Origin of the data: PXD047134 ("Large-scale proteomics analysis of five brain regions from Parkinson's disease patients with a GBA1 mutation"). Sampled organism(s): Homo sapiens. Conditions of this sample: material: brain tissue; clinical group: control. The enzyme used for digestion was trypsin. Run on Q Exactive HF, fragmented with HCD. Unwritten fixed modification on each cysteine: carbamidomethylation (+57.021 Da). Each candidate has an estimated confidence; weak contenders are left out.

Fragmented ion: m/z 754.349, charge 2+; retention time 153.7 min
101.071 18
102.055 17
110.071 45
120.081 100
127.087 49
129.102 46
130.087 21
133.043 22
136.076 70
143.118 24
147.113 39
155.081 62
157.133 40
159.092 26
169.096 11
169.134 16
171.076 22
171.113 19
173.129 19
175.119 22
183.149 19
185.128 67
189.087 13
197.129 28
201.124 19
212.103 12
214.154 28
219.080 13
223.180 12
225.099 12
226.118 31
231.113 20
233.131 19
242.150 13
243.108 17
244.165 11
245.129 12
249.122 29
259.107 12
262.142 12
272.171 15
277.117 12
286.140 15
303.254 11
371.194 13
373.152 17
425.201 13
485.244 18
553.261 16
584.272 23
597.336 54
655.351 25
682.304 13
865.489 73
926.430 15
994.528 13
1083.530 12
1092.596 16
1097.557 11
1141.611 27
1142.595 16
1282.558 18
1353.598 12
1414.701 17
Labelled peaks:
y1: 147.113
y2: 262.142
y3: 425.201
y4: 553.261
y5: 682.304
y7: 926.430
y12: 1353.598
b2: 155.081
b3: 226.118
y1-H2O: 129.102
y1-NH3: 130.087
a2: 127.087
internal LEQ: 371.194
imm Q: 101.071
imm E: 102.055
imm Y: 136.076
Top candidate: GPAGGNQMLEQYDK
Reliability: 0.99
Theoretical neutral mass: 1506.6773 Da
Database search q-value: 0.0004
Cleavage: one end was not made by the enzyme
Order not shown by the fragments: G1-P2, G4-Q7, M8-L9